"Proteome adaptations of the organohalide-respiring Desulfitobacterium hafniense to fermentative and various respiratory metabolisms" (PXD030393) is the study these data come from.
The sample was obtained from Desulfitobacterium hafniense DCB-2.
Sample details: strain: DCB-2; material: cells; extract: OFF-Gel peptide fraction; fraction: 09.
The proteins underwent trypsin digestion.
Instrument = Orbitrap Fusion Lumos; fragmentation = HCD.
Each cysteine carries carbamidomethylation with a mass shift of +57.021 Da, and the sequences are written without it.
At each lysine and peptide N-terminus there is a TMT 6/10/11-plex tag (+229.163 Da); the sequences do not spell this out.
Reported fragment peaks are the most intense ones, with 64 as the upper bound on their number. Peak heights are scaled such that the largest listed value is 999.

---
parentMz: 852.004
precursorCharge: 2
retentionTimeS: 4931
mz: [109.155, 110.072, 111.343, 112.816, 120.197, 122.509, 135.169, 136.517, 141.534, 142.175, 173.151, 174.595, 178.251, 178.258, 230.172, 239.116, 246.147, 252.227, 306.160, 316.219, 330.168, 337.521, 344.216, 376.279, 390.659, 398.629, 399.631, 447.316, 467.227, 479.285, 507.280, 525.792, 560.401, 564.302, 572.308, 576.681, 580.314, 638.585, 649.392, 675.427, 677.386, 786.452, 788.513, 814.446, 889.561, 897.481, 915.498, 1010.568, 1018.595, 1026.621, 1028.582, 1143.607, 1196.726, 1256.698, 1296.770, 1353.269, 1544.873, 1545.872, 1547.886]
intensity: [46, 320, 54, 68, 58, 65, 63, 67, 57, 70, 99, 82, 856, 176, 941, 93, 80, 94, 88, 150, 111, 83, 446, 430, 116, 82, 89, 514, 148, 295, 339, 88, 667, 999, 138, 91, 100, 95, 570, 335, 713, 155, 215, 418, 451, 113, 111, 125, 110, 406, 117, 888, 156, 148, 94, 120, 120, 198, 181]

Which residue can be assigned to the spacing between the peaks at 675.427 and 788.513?
The gap is 113.086, which matches leucine or isoleucine (L/I), residue mass 113.084.

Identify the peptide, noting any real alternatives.
NYGIHTLDIAK
Assignment confidence: 99%
Other possibilities: nothing close

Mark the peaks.
H immonium 110.072
intact tag 230.172
internal HT 239.116
a1 316.219
internal TLD 330.168
b1 344.216
y1 376.279
y2 447.316
internal HTLD 467.227
a2 479.285
b2 507.280
y3 560.401
b3 564.302
b8++ 572.308
a4 649.392
y4 675.427
b4 677.386
a5 786.452
y5 788.513
b5 814.446
y6 889.561
b6-H2O 897.481
b6 915.498
b7-H2O 1010.568
y7 1026.621
b7 1028.582
b8 1143.607
y9 1196.726
b9 1256.698

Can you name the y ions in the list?
y1, y2, y3, y4, y5, y6, y7 and y9.

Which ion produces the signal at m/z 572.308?
What appears at m/z 572.308 is b8++, namely the first 8 residues (NYGIHTLD), charge 2+.

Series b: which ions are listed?
b1, b2, b3, b4, b5, b6, b7, b8 and b9.